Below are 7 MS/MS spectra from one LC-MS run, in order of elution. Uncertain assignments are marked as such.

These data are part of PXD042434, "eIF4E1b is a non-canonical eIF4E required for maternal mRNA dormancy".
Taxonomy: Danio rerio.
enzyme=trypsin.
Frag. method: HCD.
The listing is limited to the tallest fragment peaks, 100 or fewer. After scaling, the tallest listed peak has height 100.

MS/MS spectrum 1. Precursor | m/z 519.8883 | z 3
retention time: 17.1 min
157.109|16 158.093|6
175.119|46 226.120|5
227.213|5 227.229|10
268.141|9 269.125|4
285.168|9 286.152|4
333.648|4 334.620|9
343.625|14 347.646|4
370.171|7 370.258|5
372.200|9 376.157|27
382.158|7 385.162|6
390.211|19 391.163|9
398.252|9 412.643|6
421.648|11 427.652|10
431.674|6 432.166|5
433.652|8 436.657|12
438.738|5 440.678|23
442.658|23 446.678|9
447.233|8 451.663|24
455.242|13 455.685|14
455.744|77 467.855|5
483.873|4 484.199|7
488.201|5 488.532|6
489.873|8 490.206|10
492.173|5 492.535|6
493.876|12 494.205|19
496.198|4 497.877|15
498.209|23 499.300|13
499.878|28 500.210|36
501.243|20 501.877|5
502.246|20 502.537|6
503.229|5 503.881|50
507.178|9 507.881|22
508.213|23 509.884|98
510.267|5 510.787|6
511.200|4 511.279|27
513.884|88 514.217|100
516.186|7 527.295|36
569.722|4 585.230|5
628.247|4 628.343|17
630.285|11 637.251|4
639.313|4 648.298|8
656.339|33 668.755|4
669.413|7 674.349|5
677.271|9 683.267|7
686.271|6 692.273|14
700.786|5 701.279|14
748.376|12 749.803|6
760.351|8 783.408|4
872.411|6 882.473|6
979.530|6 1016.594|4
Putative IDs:
1. RQLEESEEESQR, carrying a calcium ion in place of two protons (+37.947 Da) at an undetermined site, 90%
Protein: Myosin-11a isoform X1 (myh11a, A0A8M9QFE6)
Interpreted peaks:
- 514.217: p-NH3+++
- 513.884: p-H2O+++
- 175.119: y1+
- 527.295: b4+
- 656.339: b5+
- 451.663: y7++
- 442.658: y7-H2O++
- 390.211: y3+
- 628.343: a5+
- 157.109: y1-H2O+
- 692.273: b11++
- 343.625: y5++
- 701.279: y11++
- 499.300: a4+
- 334.620: y5-H2O++
- 372.200: y3-H2O+
- 268.141: b2-NH3+
- 398.252: b3+
- 285.168: b2+
- 507.178: y8-H2O++
- 683.267: b11-H2O++
- 516.186: y8++
- 872.411: b7+
- 158.093: y1-NH3+
- 510.267: b4-NH3+
- 467.855: y11+++
- 370.258: a3+
- 628.247: b10++
- 639.313: b5-NH3+
- 286.152: y2-NH3+
- 637.251: y10++

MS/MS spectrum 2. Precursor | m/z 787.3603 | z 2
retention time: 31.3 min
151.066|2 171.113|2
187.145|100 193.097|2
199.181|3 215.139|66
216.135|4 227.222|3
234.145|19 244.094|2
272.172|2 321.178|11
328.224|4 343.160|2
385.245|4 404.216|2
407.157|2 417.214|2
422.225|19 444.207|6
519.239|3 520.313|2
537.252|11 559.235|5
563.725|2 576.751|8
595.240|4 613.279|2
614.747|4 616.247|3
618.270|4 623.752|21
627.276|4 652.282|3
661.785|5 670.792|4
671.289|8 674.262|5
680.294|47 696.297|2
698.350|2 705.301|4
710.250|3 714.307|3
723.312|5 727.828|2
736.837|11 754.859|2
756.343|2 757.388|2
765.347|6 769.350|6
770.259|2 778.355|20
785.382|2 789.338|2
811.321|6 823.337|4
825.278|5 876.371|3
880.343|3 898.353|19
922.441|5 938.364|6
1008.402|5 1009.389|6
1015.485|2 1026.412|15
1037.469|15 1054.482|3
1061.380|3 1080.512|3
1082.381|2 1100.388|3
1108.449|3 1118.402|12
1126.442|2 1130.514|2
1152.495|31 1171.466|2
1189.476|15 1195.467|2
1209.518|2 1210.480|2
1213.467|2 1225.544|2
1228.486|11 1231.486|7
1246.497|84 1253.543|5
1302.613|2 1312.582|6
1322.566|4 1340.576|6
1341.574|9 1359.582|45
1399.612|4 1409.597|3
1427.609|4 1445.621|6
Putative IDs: unidentified

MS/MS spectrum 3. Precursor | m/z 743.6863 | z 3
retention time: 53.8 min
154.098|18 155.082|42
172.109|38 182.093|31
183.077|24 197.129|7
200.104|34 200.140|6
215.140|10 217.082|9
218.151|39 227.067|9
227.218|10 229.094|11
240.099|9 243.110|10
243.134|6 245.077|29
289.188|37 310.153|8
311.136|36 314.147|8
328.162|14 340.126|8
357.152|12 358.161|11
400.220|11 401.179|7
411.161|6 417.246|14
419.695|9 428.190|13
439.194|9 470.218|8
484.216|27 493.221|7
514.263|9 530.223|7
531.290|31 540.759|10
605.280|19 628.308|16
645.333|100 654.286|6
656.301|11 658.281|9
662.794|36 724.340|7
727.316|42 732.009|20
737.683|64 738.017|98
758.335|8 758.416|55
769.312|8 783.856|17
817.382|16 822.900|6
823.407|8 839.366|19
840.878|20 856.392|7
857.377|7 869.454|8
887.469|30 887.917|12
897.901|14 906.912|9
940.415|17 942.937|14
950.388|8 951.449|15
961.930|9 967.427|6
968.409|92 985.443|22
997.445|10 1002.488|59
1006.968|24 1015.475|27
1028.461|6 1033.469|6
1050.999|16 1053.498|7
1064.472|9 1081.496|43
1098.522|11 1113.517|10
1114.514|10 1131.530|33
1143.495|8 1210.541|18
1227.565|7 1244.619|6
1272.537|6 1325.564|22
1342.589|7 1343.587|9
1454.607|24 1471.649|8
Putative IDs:
1. QAQQERDELQ(+0.98)DEINNQAAK, 99%
Monoisotopic mass: 2228.0305 Da | Precursor error: +2.9 ppm | Matched intensity: 84% | Bonds covered: 15 of 18 | Protein: Myosin-9 isoform X1 (myh9b, A0AC58J082)
Interpreted peaks:
- 645.333: y6+
- 738.017: p-NH3+++
- 968.409: b8-NH3+
- 737.683: p-H2O+++
- 1002.488: y9+
- 758.416: y7+
- 1081.496: b9-NH3+
- 727.316: b12-H2O++
- 218.151: y2+
- 172.109: a2+
- 289.188: y3+
- 662.794: b11-H2O++
- 311.136: b3-NH3+
- 200.104: b2+
- 1131.530: y10+
- 182.093: b2-H2O+
- 531.290: y5+
- 245.077: int. DE
- 1015.475: y17++
- 484.216: b8-H2O++
- 1006.968: y17-NH3++
- 1454.607: b12-NH3+
- 183.077: b2-NH3+
- 1325.564: b11-NH3+
- 985.443: b8+
- 840.878: b14-H2O++
- 839.366: b7-NH3+
- 605.280: b10-H2O++
- 1210.541: b10-NH3+
- 783.856: b13-H2O++
- 1050.999: y18++
- 628.308: y6-NH3+
- 951.449: y16++
- 942.937: y16-NH3++
- 417.246: y4+
- 897.901: b15-H2O++
- 328.162: b3+
- 428.190: int. NNQA
- 357.152: int. NNQ
- 229.094: int. NN
- 358.161: int. DEL
- 1098.522: b9+
- 400.220: y4-NH3+
- 1114.514: y10-NH3+
- 540.759: b9-H2O++
- 997.445: b17-H2O++
- 243.110: int. NQ
- 215.140: int. EL-CO
- 1113.517: y10-H2O+
- 227.067: int. DE-H2O
- 906.912: b15++
- 961.930: b16-H2O++
- 419.695: b7-H2O++
- 514.263: y5-NH3+
- 1343.587: b11+ M+1
- 439.194: b4-NH3+
- 217.082: int. DE-CO
- 869.454: y8-H2O+
- 310.153: b3-H2O+
- 823.407: y14++ M+1
- 314.147: int. NQA
- 493.221: b8++
- 856.392: b7+
- 530.223: int. ERDE
- 1227.565: b10+
- 1342.589: b11+
- 724.340: b6-NH3+
- 401.179: int. ERD
- 967.427: b8-H2O+
- 822.900: y14++
- 243.134: int. EL
- 200.140: y2-H2O+
- 1244.619: y11+

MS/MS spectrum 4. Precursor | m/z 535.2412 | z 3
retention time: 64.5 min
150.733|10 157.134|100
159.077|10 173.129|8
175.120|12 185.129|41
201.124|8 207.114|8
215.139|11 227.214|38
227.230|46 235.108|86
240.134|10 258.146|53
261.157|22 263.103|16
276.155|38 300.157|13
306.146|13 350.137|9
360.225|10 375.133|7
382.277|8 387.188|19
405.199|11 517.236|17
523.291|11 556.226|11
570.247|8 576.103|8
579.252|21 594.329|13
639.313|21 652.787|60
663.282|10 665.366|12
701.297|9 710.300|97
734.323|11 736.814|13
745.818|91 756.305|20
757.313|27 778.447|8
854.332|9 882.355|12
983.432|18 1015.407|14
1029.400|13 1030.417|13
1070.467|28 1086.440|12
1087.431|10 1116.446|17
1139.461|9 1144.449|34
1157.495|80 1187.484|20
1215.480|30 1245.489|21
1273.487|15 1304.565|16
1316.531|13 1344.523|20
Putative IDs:
1. LADFSSNLAEEEEK + a sodium ion in place of a proton (+21.982 Da) (site open), 45%
2. IADFSSNLAEEEEK, carrying a sodium ion in place of a proton (+21.982 Da) at an undetermined site, 45%
Interpreted peaks (first sequence):
- 157.134: a2+
- 710.300: y12++
- 745.818: y13++
- 235.108: int. FS
- 1157.495: y10+
- 652.787: y11++
- 258.146: y2-H2O+
- 185.129: b2+
- 276.155: y2+
- 1070.467: y9+
- 579.252: y10++
- 756.305: y6+
- 387.188: y3-H2O+
- 983.432: y8+
- 1304.565: y11+
- 263.103: int. DF
- 300.157: b3+
- 736.814: y13-H2O++
- 556.226: y4+
- 405.199: y3+
- 350.137: int. DFS
- 701.297: y12-H2O++
- 207.114: int. FS-CO
- 570.247: y10-H2O++

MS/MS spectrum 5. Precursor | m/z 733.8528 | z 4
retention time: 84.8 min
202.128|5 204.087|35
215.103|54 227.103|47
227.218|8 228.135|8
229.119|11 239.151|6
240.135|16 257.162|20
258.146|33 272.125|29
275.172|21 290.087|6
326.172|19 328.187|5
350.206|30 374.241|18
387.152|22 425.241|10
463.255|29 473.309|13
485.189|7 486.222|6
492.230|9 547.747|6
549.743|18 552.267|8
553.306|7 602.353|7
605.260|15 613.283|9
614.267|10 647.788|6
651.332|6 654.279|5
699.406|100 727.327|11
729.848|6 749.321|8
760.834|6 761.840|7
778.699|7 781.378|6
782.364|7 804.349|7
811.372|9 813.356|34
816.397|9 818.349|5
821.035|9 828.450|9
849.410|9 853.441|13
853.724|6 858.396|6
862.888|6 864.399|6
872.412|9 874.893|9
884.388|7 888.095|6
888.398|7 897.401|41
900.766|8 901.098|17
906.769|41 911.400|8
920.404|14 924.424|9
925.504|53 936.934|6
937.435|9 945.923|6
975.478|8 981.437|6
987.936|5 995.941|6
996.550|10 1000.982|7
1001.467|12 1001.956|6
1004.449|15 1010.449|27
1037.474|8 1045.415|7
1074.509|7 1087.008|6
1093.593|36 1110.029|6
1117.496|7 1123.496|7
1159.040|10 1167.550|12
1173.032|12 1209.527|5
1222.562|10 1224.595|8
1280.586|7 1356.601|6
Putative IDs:
1. DVGDVLDAFKEPEEEKPAPEPEVVQK plus a potassium ion in place of a proton (+37.956 Da), site not determined, 90%
Protein: Eukaryotic translation initiation factor 4 gamma 1a isoform X1 (eif4g1a, A0A8M3B020)
Interpreted peaks:
- 699.406: y6+
- 215.103: b2+
- 925.504: y8+
- 227.103: int. PE
- 906.769: y24+++
- 1093.593: y10+
- 258.146: y2-NH3+
- 350.206: y6++
- 272.125: b3+
- 463.255: y8++
- 387.152: b4+
- 275.172: y2+
- 257.162: y2-H2O+
- 326.172: int. PEV
- 374.241: y3+
- 1004.449: b18++
- 605.260: b11-H2O++
- 920.404: b16++
- 473.309: y4+
- 853.441: y15++
- 1167.550: y20++
- 229.119: int. LD
- 727.327: b13++
- 1159.040: y20-NH3++
- 425.241: int. PEVV
- 996.550: y9+
- 614.267: b11++
- 816.397: y21+++
- 937.435: y16++ M+1
- 828.450: y7+
- 849.410: y22+++
- 613.283: int. PEEEK
- 552.267: int. PEPEV
- 911.400: b16-H2O++
- 228.135: int. VQ
- 1000.982: y17++
- 602.353: y5+
- 1117.496: b20++
- 485.189: int. PEEE
- 778.699: y20+++
- 1074.509: y18++
- 936.934: y16++
- 486.222: b5+
- 995.941: b18-NH3++
- 1110.029: y19++
- 651.332: int. PEPEVV
- 853.724: b23+++
- 1209.527: b11-H2O+
- 328.187: int. DVL
- 654.279: b12-NH3++

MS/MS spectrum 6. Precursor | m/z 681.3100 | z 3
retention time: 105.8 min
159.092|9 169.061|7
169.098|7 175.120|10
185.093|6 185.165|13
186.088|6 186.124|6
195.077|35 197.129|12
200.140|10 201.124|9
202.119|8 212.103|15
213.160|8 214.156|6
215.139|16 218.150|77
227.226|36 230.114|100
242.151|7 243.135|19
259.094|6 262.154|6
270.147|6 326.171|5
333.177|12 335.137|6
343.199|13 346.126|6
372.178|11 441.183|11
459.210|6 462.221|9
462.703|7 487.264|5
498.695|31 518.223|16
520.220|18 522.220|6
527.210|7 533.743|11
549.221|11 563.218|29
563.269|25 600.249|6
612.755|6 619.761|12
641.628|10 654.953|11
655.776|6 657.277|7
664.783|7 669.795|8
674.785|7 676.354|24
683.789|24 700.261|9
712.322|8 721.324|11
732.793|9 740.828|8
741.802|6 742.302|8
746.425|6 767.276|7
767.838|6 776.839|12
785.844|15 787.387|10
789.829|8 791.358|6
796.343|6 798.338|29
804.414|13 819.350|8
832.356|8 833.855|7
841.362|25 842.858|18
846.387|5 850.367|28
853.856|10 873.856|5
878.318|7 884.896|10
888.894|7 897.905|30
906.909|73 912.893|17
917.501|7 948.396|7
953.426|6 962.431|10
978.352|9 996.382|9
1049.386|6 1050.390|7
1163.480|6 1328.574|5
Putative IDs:
1. TQLEELEDELQLTEDAK plus a calcium ion in place of two protons (+37.947 Da), site not determined, 90%
Protein: Myosin-9a isoform X1 (myh9a, A0A8M2BD16)
Interpreted peaks:
- 230.114: b2+
- 218.150: y2+
- 906.909: y15++
- 897.905: y15-H2O++
- 850.367: y14++
- 841.362: y14-H2O++
- 563.269: y5+
- 676.354: y6+
- 243.135: int. LE
- 215.139: int. LT
- 785.844: y13++
- 212.103: b2-H2O+
- 804.414: y7+
- 343.199: b3+
- 333.177: y3+
- 776.839: y13-H2O++
- 197.129: int. LT-H2O
- 372.178: int. LEE
- 721.324: y12++
- 200.140: y2-H2O+
- 787.387: y7-NH3+
- 962.431: y16-NH3++
- 201.124: y2-NH3+
- 996.382: b8+
- 462.221: y4+
- 202.119: a2+
- 712.322: y12-H2O++
- 242.151: int. QL
- 664.783: y11++
- 917.501: y8+
- 346.126: int. TED
- 214.156: int. QL-CO
- 459.210: int. LTED
- 655.776: y11-H2O++
- 259.094: int. EE
- 326.171: b3-NH3+

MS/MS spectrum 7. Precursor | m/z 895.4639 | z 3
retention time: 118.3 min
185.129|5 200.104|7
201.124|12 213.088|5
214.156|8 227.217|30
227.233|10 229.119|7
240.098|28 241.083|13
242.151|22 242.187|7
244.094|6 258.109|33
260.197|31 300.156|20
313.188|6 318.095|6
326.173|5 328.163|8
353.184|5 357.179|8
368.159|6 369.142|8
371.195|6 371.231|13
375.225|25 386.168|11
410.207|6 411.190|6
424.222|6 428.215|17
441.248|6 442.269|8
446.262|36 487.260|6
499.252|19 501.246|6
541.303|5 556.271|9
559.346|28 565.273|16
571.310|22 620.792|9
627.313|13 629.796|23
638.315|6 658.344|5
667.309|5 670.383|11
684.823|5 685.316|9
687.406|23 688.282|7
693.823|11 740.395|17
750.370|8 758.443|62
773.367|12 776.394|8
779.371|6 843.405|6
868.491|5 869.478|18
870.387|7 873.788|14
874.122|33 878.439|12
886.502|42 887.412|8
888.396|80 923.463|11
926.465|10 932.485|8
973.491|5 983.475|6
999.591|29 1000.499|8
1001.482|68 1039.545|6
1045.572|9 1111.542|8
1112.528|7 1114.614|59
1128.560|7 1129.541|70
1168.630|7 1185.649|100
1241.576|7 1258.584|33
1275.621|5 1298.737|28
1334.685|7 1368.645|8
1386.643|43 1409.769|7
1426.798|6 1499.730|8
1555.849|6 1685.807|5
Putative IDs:
1. KLEAESN(+0.98)DLQEQIADLQAQIADLK, 99%
Monoisotopic mass: 2683.3552 Da | Precursor error: +5.5 ppm | Matched intensity: 80% | Bonds covered: 21 of 23 | Protein: Myosin-11a isoform X1 (myh11a, A0A8M9QFE6)
Interpreted peaks:
- 1185.649: y11+
- 888.396: b8+
- 1129.541: b10+
- 1001.482: b9+
- 758.443: y7+
- 1114.614: y10+
- 1386.643: b12+
- 886.502: y8+
- 446.262: y4+
- 258.109: int. QE
- 1258.584: b11+
- 260.197: y2+
- 999.591: y9+
- 559.346: y5+
- 240.098: int. QE-H2O
- 1298.737: y12+
- 375.225: y3+
- 629.796: b11++
- 687.406: y6+
- 242.151: int. LQ
- 571.310: b5+
- 300.156: int. IAD
- 499.252: int. LQEQ
- 869.478: y8-NH3+
- 428.215: int. QIAD
- 565.273: b10++
- 371.231: b3+
- 773.367: b7+
- 201.124: int. DL-CO
- 386.168: int. QEQ
- 670.383: y6-NH3+
- 693.823: b12++
- 556.271: b10-H2O++
- 620.792: b11-H2O++
- 685.316: b12-NH3++
- 357.179: int. DLQ
- 328.163: int. QAQ
- 214.156: int. LQ-CO
- 1111.542: b10-H2O+
- 750.370: b13++
- 442.269: b4+
- 1499.730: b13+
- 1368.645: b12-H2O+
- 1168.630: y11-NH3+
- 242.187: b2+
- 1409.769: y13-NH3+
- 870.387: b8-H2O+
- 229.119: int. DL
- 200.104: int. QA
- 313.188: int. QIA
- 371.195: int. LQE
- 441.248: int. LQAQ
- 1555.849: y14+
- 843.405: b15++
- 983.475: b9-H2O+
- 501.246: b9++
- 368.159: int. QEQ-H2O
- 318.095: int. SN(+0.98)D
- 1426.798: y13+
- 185.129: int. IA
- 658.344: b6+
- 973.491: a9+
- 684.823: b12-H2O++
- 868.491: y8-H2O+
- 1685.807: b15+
- 353.184: int. LQE-H2O